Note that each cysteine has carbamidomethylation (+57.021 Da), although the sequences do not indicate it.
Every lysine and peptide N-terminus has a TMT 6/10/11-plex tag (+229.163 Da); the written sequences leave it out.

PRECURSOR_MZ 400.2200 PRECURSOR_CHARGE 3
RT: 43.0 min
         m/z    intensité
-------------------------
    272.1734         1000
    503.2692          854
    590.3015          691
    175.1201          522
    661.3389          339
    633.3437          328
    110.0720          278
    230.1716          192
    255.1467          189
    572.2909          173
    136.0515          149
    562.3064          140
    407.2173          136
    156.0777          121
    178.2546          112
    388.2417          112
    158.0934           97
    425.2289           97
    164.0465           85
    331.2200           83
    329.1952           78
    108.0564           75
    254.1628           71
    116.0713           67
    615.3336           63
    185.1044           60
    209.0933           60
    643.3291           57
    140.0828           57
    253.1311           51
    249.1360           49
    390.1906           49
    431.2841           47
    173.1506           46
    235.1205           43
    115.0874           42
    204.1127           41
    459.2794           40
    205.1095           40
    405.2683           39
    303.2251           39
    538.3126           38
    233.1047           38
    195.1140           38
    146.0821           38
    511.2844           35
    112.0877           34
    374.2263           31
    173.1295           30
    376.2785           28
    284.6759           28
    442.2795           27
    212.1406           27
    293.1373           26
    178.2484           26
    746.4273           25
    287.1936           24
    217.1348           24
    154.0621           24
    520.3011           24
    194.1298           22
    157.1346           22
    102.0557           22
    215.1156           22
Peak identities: 272.1734 is y2; 503.2692 is b3; 590.3015 is b4; 175.1201 is y1; 661.3389 is b5; 633.3437 is a5; 110.0720 is Imm-H; 230.1716 is intact tag; 255.1467 is y2-NH3; 572.2909 is b4-H2O; 562.3064 is a4; 407.2173 is y3-H2O; 388.2417 is b2; 158.0934 is y1-NH3; 425.2289 is y3; 331.2200 is b1; 254.1628 is y2-H2O; 643.3291 is b5-H2O; 303.2251 is a1; 538.3126 is y4; 112.0877 is Imm-R-NH3; 520.3011 is y4-H2O
Top hit: TGDSAIH[+15.9949]PR
Posterior probability: 0.90
Lower-ranked matches: n/a
Modifications: oxidation on H7
Formula: C47[13C]4H84N15[15N]O17
Calculated monoisotopic mass: 1197.6305 Da
Precursor error: +6.4 ppm
Matched intensity: 74%
Bonds covered: 8 of 8
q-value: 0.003
Stretches of unproven order: none

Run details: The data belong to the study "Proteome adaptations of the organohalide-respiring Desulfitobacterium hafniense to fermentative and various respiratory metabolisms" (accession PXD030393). Biological source: Desulfitobacterium hafniense DCB-2. Protein cleavage by trypsin. The fragmentation method was HCD, and the measurements were made on Orbitrap Fusion Lumos.